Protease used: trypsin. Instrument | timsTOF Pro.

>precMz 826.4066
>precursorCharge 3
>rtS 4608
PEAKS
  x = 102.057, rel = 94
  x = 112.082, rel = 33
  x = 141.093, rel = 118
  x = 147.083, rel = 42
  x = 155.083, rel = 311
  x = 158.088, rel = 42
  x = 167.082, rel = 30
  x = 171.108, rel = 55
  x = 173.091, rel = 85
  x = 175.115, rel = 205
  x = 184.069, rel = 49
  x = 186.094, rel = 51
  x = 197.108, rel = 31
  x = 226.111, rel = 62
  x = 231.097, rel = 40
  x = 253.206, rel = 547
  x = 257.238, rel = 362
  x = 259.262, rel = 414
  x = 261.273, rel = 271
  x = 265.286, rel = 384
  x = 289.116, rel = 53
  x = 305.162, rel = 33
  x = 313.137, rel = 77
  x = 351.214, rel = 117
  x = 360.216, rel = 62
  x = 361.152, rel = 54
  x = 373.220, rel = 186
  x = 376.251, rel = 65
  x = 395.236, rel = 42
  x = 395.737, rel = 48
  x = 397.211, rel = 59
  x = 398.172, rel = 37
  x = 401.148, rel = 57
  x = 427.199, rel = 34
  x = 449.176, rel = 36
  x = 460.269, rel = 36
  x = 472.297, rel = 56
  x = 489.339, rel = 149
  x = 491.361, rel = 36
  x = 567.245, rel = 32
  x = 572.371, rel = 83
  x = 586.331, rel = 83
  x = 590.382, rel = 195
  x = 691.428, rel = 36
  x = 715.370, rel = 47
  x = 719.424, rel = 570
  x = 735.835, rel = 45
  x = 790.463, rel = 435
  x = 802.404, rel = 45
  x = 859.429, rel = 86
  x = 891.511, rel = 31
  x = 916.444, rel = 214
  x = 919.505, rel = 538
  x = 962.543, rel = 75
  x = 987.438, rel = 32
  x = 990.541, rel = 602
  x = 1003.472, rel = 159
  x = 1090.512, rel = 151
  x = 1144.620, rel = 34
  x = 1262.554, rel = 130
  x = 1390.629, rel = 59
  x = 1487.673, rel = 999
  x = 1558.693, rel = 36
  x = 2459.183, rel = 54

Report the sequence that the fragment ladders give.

From precursor m/z 826.4066 and charge 3+, the neutral mass comes to 2476.198 Da.

y ions read from the C-terminal end; the starting point is water plus a proton (19.018):
y 373.220: +354.202 = residues not identified by this step
y 586.331: +213.111 = a gap, perhaps G + R, or N + V
y 715.370: +129.039 = E
y 802.404: +87.034 = S
y 859.429: +57.025 = G
y 916.444: +57.015 = G
y 1003.472: +87.028 = S
y 1090.512: +87.040 = S
y 1262.554: +172.042 = a gap, perhaps D + G
y 1390.629: +128.075 = a gap, perhaps Q, or A + G
y 1487.673: +97.044 = P
y 1558.693: +71.020 = A
Gap from the last y ion to MH+: 918.51 = residues not identified by this step

Beginning at a proton (1.007), read the b ions from the N-terminus:
b1 376.251: +375.244 = A with the terminal +304.21
b2 489.339: +113.088 = L/I
b3 590.382: +101.043 = T
b4 719.424: +129.042 = E
b5 790.463: +71.039 = A
b6 919.505: +129.042 = E
b7 990.541: +71.036 = A
b9 1144.620: +154.079 = a gap, perhaps G + P

Joining the ladders at b 1144.620 and y 1390.629: 57.04 = G
Joining the ladders at b 1144.620 and y 1262.554: 71.04 = A

Combined: [TMTpro]-ALTEAEAPGA<172.042>SSGGSE<213.111><354.202>. These steps give only the mass of each gap. I and L are not distinguished.

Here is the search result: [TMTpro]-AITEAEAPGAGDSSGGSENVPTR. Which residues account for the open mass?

Gap 172.042 -> GD (172.048)
Gap 213.111 -> NV (213.111)
Gap 354.202 -> PTR (354.202)
Its calculated mass is 2476.200 Da, and the precursor gives 2476.198.

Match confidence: high, 99%
Fragment matches:
PG internal	155.083
TE internal	231.097
SSGG internal	289.116
y3	373.220
b1	376.251
b2	489.339
b3-H2O	572.371
y5	586.331
b3	590.382
a4	691.428
y6	715.370
b4	719.424
y16-NH3 2+	735.835
b5	790.463
y7	802.404
y8	859.429
a6	891.511
y9	916.444
b6	919.505
a7	962.543
b7	990.541
y10	1003.472
y11	1090.512
b9	1144.620
y13	1262.554
y15	1390.629
y16	1487.673
y17	1558.693